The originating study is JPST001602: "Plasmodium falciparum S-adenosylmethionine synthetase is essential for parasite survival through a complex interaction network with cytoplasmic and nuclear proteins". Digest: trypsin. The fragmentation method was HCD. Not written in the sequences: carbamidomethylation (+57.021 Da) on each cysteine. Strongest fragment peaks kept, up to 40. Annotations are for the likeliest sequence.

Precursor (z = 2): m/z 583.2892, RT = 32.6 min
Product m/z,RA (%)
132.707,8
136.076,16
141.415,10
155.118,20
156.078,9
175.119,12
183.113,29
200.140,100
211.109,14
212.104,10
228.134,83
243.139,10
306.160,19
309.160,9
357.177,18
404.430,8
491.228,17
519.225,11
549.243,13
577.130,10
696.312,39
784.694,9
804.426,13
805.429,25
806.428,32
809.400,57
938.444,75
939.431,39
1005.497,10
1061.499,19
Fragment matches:
* 175.12 = y1+
* 306.16 = y2+
* 549.24 = y4+
* 696.31 = y5+
* 809.40 = y6+
* 938.44 = y7+
* 228.13 = b2+
* 357.18 = b3+
* 211.11 = b2-NH3+
* 200.14 = a2+
Proposed peptides:
- NLELFNEMR (99%)
Mods: none
Elemental formula: C50H80N14O16S
Mass error: +3.5 ppm
Share of listed intensity explained: 58%
Backbone bonds with an ion: 6 of 8
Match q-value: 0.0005
Order taken from the database: N1-L2, N6-E7